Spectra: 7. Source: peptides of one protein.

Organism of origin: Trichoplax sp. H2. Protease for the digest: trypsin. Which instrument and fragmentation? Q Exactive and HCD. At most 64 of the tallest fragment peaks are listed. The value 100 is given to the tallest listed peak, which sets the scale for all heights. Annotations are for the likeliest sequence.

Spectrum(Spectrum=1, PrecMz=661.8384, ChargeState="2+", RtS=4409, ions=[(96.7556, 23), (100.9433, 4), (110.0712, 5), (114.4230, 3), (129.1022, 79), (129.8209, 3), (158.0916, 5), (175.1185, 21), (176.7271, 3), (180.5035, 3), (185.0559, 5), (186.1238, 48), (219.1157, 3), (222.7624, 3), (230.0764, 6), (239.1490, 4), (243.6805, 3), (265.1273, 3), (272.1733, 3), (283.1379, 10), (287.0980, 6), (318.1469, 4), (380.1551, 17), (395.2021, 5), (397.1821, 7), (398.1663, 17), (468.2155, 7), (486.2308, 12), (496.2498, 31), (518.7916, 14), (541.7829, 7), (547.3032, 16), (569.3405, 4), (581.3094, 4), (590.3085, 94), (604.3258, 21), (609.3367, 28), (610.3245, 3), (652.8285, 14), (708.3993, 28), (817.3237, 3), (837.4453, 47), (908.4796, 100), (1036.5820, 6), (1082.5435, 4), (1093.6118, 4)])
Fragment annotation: {"y1+ +R": 175.1185, "y3+ +GY": 395.2021, "y4+ +T": 496.2498, "y5+ +I": 609.3367, "y6+ +V": 708.3993, "y7+ +E": 837.4453, "y8+ +A": 908.4796, "y9+ +K": 1036.5820, "y9++": 518.7916, "y10+ +G": 1093.6118, "y10++": 547.3032, "y11++ +N": 604.3258, "b2+ +DN": 230.0764, "b3+ +G": 287.0980, "b5+ +KA": 486.2308, "y1-NH3+": 158.0916, "b4-H2O+": 397.1821, "b4-NH3+": 398.1663, "b5-H2O+": 468.2155, "parent-H2O++": 652.8285, "int. GK": 186.1238}
Rank 1: DNGKAEVITGYR (99%)

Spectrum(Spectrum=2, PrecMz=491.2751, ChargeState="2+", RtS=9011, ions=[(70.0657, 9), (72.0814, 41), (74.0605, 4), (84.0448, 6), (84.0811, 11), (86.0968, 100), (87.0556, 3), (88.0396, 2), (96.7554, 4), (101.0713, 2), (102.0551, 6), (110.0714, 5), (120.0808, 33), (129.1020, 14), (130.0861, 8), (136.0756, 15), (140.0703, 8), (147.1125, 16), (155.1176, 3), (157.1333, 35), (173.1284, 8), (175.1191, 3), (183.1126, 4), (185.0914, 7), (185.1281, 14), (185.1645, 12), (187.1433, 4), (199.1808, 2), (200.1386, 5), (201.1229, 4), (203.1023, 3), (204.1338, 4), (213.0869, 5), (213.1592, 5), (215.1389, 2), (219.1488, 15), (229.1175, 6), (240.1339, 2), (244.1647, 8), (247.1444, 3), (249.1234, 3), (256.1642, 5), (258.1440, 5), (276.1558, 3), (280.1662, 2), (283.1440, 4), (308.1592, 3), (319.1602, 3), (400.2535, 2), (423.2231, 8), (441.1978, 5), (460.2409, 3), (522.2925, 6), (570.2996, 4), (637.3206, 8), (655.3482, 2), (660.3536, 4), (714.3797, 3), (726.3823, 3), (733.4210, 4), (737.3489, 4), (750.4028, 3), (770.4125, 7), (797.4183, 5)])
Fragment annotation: {"y1+ +K": 147.1125, "y5+": 655.3482, "y6+ +A": 726.3823, "y7+ +A": 797.4183, "b2+ +AL": 185.1281, "b3+ +A": 256.1642, "y1-H2O+": 129.1020, "y1-NH3+": 130.0861, "y7-CH4SO+": 733.4210, "a2+": 157.1333, "int. TF": 249.1234, "immonium T": 74.0605, "immonium K-NH3": 84.0811, "immonium L/I": 86.0968, "immonium F": 120.0808}
Rank 1: ALAALM[Oxidation]TFK (99%)
Probably mixed in: ETLDVFEK, 2+, precursor 490.75. Ions: y2+ 276.1558, y3+ 423.2231, y4+ 522.2925, y5+ 637.3206, y6+ 750.4028

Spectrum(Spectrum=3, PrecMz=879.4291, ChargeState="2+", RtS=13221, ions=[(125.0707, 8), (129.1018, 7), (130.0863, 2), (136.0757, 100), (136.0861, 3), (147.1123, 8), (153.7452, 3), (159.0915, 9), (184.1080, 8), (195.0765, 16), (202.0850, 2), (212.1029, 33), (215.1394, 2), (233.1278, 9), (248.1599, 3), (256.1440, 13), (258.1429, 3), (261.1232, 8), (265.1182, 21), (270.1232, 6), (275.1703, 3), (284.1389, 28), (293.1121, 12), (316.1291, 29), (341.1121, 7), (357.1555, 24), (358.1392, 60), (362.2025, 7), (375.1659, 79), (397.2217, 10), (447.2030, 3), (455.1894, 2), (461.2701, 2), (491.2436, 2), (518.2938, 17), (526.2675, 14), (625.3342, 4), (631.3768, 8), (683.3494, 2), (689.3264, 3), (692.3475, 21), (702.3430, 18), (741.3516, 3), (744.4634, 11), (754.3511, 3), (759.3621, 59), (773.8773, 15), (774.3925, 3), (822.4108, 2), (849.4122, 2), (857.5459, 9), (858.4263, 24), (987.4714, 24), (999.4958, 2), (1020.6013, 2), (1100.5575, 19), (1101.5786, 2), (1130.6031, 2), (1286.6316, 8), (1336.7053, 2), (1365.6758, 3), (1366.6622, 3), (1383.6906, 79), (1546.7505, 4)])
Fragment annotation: {"y1+ +K": 147.1123, "y2+ +Q": 275.1703, "y4+ +SV": 461.2701, "y5+ +G": 518.2938, "y6+ +L": 631.3768, "y7+ +L": 744.4634, "y8+ +L": 857.5459, "y9+ +Y": 1020.6013, "y12+ +DSN": 1336.7053, "b2+ +YE": 293.1121, "y1-H2O+": 129.1018, "y1-NH3+": 130.0863, "y2-NH3+": 258.1429, "a2+": 265.1182, "immonium Y": 136.0757}
Rank 1: YEEDSNYLLLGSVQK (98%)

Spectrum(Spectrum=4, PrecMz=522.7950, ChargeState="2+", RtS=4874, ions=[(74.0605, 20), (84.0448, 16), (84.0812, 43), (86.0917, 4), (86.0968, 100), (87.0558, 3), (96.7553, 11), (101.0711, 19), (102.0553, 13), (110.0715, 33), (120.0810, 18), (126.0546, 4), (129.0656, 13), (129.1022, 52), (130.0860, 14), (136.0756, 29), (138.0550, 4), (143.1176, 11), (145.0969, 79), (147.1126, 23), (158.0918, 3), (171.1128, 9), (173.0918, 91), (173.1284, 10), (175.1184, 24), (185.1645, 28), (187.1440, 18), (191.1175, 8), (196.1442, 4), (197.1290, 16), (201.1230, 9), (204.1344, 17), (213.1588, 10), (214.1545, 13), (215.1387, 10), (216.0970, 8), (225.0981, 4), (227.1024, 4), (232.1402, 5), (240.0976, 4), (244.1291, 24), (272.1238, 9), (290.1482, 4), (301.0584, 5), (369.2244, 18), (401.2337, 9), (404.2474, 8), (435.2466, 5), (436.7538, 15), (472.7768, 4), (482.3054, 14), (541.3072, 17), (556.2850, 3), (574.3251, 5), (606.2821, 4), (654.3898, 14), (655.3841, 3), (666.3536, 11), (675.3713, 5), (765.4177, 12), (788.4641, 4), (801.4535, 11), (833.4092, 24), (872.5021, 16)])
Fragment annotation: {"y1+ +K": 147.1126, "y2+ +G": 204.1344, "y4+ +SI": 404.2474, "y5+ +H": 541.3072, "y6+ +I": 654.3898, "y7+ +F": 801.4535, "y7++": 401.2337, "y8+ +A": 872.5021, "y8++": 436.7538, "b2+ +TA": 173.0918, "b3+ +A": 244.1291, "y1-H2O+": 129.1022, "y1-NH3+": 130.0860, "a1+": 74.0605, "a2+": 145.0969, "int. IG-CO": 143.1176, "int. IG": 171.1128, "int. SI-CO": 173.1284, "int. SI": 201.1230, "int. HS": 225.0981, "int. AAF": 290.1482, "immonium K-NH3": 84.0812, "immonium L/I": 86.0968, "immonium H": 110.0715, "immonium F": 120.0810}
Rank 1: TAAFIHSIGK (99%)

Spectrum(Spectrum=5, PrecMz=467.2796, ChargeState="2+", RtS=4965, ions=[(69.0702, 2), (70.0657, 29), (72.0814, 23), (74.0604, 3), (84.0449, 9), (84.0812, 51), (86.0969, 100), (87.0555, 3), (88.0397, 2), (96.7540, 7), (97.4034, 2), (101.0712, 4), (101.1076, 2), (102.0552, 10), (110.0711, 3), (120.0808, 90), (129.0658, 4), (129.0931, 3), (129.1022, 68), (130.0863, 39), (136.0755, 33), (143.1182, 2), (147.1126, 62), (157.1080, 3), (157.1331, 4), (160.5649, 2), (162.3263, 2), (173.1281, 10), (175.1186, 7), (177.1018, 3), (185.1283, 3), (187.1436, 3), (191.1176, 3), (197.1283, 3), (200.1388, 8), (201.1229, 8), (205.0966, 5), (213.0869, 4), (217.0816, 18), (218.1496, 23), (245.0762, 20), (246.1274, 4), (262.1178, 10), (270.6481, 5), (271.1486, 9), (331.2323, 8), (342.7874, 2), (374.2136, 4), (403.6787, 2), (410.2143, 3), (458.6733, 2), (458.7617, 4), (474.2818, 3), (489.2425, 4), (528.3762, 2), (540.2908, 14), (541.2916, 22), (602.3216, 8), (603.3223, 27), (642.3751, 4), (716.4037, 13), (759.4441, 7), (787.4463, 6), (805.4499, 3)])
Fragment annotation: {"y1+ +K": 147.1126, "y2+ +A": 218.1496, "y3+ +L": 331.2323, "b4+": 474.2818, "b5+ +E": 603.3223, "b6+ +L": 716.4037, "b7+ +A": 787.4463, "y1-H2O+": 129.1022, "y1-NH3+": 130.0863, "y2-H2O+": 200.1388, "y2-NH3+": 201.1229, "y7-H2O+": 759.4441, "parent-NH3++": 458.7617, "int. LA-CO": 157.1331, "int. LA": 185.1283, "immonium V": 72.0814, "immonium E-H2O": 84.0449, "immonium K-NH3": 84.0812, "immonium L/I": 86.0969, "immonium K": 101.1076, "immonium E": 102.0552, "immonium F": 120.0808}
Rank 1: RFAVELAK (90%)

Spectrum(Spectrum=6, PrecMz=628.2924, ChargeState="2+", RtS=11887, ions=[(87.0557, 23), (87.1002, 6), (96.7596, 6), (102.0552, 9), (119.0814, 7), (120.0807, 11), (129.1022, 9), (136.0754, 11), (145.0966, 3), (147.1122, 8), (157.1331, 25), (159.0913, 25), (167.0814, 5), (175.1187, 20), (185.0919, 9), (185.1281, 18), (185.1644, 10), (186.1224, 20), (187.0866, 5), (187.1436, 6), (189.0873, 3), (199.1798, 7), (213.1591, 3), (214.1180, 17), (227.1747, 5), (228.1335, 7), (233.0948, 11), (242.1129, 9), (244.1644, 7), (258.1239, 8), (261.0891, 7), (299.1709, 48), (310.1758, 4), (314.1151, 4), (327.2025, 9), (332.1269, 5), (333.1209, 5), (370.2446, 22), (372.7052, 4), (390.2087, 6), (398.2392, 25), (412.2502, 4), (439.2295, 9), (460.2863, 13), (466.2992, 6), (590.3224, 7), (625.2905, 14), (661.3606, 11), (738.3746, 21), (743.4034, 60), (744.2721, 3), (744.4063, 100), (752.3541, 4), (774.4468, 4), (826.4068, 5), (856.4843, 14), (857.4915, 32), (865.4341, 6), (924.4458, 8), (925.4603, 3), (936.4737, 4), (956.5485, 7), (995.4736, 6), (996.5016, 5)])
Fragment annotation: {"y1+ +R": 175.1187, "y3+ +TY": 439.2295, "y5+ +AD": 625.2905, "y6+ +I": 738.3746, "y7+ +W": 924.4458, "b2+ +EM": 261.0891, "b3+ +A": 332.1269, "b3-H2O+": 314.1151, "a1+": 102.0552, "a2+": 233.0948, "immonium Y": 136.0754, "immonium W": 159.0913}
Rank 1: EMAWIADTYR (99%)

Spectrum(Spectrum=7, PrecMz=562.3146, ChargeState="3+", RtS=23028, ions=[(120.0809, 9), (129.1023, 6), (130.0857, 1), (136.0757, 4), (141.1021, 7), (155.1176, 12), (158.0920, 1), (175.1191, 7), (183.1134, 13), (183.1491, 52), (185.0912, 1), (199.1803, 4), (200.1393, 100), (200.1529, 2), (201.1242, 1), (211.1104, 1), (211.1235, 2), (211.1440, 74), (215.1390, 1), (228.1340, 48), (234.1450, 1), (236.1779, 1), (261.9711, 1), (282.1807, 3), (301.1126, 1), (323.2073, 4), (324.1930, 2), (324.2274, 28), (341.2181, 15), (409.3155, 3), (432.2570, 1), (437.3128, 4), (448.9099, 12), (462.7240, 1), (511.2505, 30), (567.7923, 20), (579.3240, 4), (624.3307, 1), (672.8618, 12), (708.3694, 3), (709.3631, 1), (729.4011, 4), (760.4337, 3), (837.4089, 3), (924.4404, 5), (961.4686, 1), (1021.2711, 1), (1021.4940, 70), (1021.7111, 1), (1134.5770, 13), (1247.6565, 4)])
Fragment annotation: {"y1+ +R": 175.1191, "y3+ +KE": 432.2570, "y4+ +F": 579.3240, "y5+ +E": 708.3694, "y6+ +E": 837.4089, "y7+ +S": 924.4404, "y7++": 462.7240, "y8+ +P": 1021.4940, "y8++": 511.2505, "y9+ +L": 1134.5770, "y9++": 567.7923, "y10+ +I": 1247.6565, "y10++": 624.3307, "y11++ +P": 672.8618, "y11+++": 448.9099, "y12++ +L": 729.4011, "b2+ +NI": 228.1340, "b3+ +L": 341.2181, "y1-NH3+": 158.0920, "b2-NH3+": 211.1104, "b3-H2O+": 323.2073, "b3-NH3+": 324.1930, "a2+": 200.1393, "int. LP-CO": 183.1491, "int. PS": 185.0912, "int. LP": 211.1440, "int. ILP": 324.2274, "int. ILPI": 437.3128, "immonium F": 120.0809}
Rank 1: NILPILPSEEFKER (99%)

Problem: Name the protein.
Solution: Glutamate dehydrogenase (TRIADDRAFT_36699, B3SB32, Trichoplax adhaerens).

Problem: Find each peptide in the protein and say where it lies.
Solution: DNGKAEVITGYR (76-87), ALAALMTFK (114-122), RFAVELAK (155-162), EMAWIADTYR (183-192), YEEDSNYLLLGSVQK (409-423), NILPILPSEEFKER (435-448), TAAFIHSIGK (488-497).

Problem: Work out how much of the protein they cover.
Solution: The peptides cover 78 of the 515 residues, i.e. 15%.